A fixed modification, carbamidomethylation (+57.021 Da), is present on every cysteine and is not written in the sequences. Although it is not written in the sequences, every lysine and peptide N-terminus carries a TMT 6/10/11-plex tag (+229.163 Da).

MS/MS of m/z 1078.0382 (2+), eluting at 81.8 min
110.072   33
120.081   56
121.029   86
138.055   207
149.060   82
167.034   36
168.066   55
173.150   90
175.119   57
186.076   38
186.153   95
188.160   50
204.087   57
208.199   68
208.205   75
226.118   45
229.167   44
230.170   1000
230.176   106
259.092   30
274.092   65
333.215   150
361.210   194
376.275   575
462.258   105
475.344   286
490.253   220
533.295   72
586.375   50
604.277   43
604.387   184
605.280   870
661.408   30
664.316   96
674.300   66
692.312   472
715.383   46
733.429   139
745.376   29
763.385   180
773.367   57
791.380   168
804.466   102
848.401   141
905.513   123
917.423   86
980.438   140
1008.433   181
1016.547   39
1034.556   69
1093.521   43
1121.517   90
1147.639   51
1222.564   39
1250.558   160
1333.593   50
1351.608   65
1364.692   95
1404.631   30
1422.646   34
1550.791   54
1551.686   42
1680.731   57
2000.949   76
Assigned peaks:
* 230.17 = intact tag
* 259.09 = EE internal
* 333.22 = a1
* 361.21 = b1
* 376.28 = y1
* 462.26 = a2
* 475.34 = y2
* 490.25 = b2
* 586.38 = y3-H2O
* 604.39 = y3
* 605.28 = b3
* 664.32 = a4
* 674.30 = b4-H2O
* 692.31 = b4
* 733.43 = y4
* 763.39 = a5
* 773.37 = b5-H2O
* 791.38 = b5
* 804.47 = y5
* 848.40 = b6
* 905.51 = y6
* 980.44 = a7
* 1008.43 = b7
* 1016.55 = y7-H2O
* 1034.56 = y7
* 1093.52 = a8
* 1121.52 = b8
* 1147.64 = y8
* 1222.56 = a9
* 1250.56 = b9
* 1333.59 = b10-H2O
* 1351.61 = b10
* 1364.69 = y10
* 1404.63 = b11-H2O
* 1422.65 = b11
* 1550.79 = y12
* 1551.69 = b12
* 1680.73 = b13
Candidate peptides:
  MEDSVGCLETAEEVK: 99%
Formula: C84[13C]8H153N19[15N]2O33S2
Theoretical neutral mass: 2154.0590 Da
Error: +1.3 ppm
Intensity explained: 79%
Cleavages seen: 14 of 14
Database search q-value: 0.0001
Source protein: Myosin-9 (MYH9, P35579)
Position in protein: 1373-1387
Stretches of unproven order: none

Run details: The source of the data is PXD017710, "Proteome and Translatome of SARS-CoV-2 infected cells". The sample is from Homo sapiens. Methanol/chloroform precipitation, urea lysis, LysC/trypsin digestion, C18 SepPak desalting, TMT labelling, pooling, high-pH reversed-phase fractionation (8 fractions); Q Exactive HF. The sample: run type: fraction series; material: cells; fraction: 1. Proteins were digested with trypsin. Note that the data were acquired on Q Exactive HF with HCD fragmentation.